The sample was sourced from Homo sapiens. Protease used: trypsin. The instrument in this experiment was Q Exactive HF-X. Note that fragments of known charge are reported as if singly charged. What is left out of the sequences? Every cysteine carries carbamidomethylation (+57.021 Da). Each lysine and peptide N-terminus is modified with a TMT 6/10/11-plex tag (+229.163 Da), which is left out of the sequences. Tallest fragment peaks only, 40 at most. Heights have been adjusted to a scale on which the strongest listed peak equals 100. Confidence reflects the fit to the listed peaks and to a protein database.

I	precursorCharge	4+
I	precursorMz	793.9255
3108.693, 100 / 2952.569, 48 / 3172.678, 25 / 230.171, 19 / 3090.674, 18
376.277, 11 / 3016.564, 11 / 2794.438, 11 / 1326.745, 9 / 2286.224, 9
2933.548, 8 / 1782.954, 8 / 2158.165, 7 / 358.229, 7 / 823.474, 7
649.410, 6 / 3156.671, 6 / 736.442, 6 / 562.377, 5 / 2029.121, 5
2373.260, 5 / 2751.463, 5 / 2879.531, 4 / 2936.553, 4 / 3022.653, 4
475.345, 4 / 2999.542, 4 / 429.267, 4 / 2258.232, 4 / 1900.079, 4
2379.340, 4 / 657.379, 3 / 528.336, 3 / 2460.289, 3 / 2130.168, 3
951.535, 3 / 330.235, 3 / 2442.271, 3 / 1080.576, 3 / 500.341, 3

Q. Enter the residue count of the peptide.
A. Its length is 20 residues.

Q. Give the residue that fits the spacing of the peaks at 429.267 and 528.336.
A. A gap of 99.069 fits valine (V), residue mass 99.068.

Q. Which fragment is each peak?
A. 376.28 y1 +K; 475.35 y2 +V; 562.38 y3 +S; 649.41 y4 +S; 736.44 y5 +S; 823.47 y6 +S; 951.54 y7 +Q; 1080.58 y8 +E; 1782.95 y12; 358.23 b1 +Q; 429.27 b2 +A; 528.34 b3 +V; 657.38 b4 +E; 2751.46 y19-CH4SO; 1326.75 b8-CH4SO; 1900.08 b11-CH4SO; 2029.12 b12-CH4SO; 2158.17 b13-CH4SO; 2286.22 b14-CH4SO; 2373.26 b15-CH4SO; 2460.29 b16-CH4SO; 330.24 a1; 500.34 a3; 3172.68 prec; 230.17 cleaved tag

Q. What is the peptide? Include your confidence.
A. QAVEM[Oxidation]KNDKSEEEQSSSSVK
Conf.: firm, 99%
Other possibilities: nothing close

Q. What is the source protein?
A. Heterogeneous nuclear ribonucleoproteins C1/C2 (HNRNPC, P07910), residues 224 to 243.